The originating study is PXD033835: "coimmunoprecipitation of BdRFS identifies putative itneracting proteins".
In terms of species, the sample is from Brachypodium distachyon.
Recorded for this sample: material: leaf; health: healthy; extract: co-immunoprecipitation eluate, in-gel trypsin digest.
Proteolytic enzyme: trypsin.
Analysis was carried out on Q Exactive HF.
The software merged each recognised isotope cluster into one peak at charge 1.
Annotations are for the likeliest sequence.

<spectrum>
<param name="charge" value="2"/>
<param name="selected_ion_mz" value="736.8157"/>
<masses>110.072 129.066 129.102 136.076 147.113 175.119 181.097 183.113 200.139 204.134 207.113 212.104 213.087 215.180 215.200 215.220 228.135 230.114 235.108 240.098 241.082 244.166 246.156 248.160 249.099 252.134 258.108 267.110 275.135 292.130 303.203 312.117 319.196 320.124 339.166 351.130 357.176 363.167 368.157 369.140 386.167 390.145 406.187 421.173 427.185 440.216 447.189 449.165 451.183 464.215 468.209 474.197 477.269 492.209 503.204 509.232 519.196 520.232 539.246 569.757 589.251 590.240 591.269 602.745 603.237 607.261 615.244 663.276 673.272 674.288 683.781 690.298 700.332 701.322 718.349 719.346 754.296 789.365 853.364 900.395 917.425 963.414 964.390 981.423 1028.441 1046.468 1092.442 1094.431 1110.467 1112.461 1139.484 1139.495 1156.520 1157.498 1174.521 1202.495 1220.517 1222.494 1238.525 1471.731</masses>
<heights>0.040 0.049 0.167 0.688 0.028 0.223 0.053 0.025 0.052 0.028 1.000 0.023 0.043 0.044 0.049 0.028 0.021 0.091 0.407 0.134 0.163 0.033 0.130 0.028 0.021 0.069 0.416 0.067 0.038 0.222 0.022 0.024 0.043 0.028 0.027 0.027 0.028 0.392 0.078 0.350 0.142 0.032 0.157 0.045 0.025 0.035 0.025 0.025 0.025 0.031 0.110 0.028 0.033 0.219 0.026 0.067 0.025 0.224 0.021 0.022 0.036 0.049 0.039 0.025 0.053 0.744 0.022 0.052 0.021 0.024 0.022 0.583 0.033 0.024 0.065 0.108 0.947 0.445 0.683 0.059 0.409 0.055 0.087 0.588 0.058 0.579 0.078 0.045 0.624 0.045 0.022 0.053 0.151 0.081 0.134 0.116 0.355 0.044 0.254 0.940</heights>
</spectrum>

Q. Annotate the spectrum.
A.
| m/z | ion |
|---|---|
| 136.08 | immonium Y |
| 175.12 | y1 |
| 200.14 | internal QV-CO |
| 207.11 | a2 |
| 228.14 | internal QV |
| 230.11 | internal QE-CO |
| 235.11 | b2 |
| 240.10 | internal QE-H2O |
| 246.16 | y2 |
| 258.11 | internal QE |
| 292.13 | internal YQ |
| 339.17 | internal EQV-H2O |
| 357.18 | internal EQV |
| 363.17 | b3 |
| 368.16 | internal QEQ-H2O |
| 369.14 | y6-NH3^2+ |
| 386.17 | internal QEQ |
| 406.19 | y3 |
| 421.17 | internal YQE |
| 427.19 | y7^2+ |
| 464.22 | a4 |
| 474.20 | b4-H2O |
| 492.21 | b4 |
| 503.20 | y4-NH3 |
| 520.23 | y4 |
| 589.25 | y5-H2O |
| 590.24 | y5-NH3 |
| 603.24 | b5-NH3 |
| 607.26 | y5 |
| 690.30 | y6-CH4SO |
| 701.32 | b6-H2O |
| 754.30 | y6 |
| 789.37 | y7-CH4SO |
| 853.36 | y7 |
| 917.43 | y8-CH4SO |
| 963.41 | y8-H2O |
| 964.39 | y8-NH3 |
| 981.42 | y8 |
| 1046.47 | y9-CH4SO |
| 1110.47 | y9 |
| 1174.52 | y10-CH4SO |
| 1220.52 | y10-H2O |
| 1238.53 | y10 |

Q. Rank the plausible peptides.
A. AYQEQVM(ox)SNC(cam)AR, almost certain, 99%

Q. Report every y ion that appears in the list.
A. y1, y2, y3, y4, y5, y6, y7, y8, y9 and y10.

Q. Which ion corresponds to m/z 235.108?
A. What appears at m/z 235.108 is b2, namely the first 2 residues (AY), charge 1+.

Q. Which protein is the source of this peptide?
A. Serine hydroxymethyltransferase (LOC100843106, I1GNI8), residues 350 to 361.